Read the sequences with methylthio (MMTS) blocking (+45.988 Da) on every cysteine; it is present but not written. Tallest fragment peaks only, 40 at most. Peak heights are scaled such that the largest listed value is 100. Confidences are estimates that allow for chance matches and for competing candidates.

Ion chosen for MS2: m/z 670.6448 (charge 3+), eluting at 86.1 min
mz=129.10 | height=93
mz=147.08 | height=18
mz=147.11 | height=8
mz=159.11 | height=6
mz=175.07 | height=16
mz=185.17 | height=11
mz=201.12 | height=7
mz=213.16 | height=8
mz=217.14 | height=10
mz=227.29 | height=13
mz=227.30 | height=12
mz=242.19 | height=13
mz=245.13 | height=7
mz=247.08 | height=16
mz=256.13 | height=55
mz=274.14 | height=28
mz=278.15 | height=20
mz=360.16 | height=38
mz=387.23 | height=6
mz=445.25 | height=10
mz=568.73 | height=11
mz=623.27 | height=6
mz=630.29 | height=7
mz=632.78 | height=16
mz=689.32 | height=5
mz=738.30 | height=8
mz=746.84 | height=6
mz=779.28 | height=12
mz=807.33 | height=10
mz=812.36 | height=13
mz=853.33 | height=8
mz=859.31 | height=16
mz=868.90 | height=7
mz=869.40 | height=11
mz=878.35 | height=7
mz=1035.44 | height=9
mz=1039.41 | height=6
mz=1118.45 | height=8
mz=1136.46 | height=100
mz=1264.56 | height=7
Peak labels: y1-H2O at 129.10; a2 at 147.08; y1 at 147.11; b2 at 175.07; internal VL-CO at 185.17; internal VL at 213.16; internal LM-CO at 217.14; internal IK at 242.19; internal LM at 245.13; internal MD at 247.08; b3-H2O at 256.13; b3 at 274.14; y2 at 278.15; internal LMD at 360.16; b4 at 387.23; y9²⁺ at 568.73; y5 at 623.27; y10²⁺ at 632.78; y11²⁺ at 689.32; y6 at 738.30; y12²⁺ at 746.84; y13²⁺ at 812.36; y7 at 853.33; y14²⁺ at 868.90; y14²⁺ 13C at 869.40; y8 at 1039.41; y9-H2O at 1118.45; y9 at 1136.46; y10 at 1264.56
Leading candidate: SSVLMDIKPWDDETDMK, very high, 99%
Calculated monoisotopic mass: 2008.9122 Da | Explained intensity: 84% | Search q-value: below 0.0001 | Measured neutral mass: 2008.913 Da | Order not shown by the fragments: E13-D15

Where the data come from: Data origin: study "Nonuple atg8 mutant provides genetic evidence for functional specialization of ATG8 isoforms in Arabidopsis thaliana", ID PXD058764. Species sampled: Arabidopsis thaliana. Sample details: strain: Col-0; material: seedlings, 7-day-old; extract: streptavidin pull-down of biotinylated proteins, on-bead trypsin digest. Enzymatic digestion was performed using trypsin. Instrument = Orbitrap Exploris 480; fragmentation = HCD.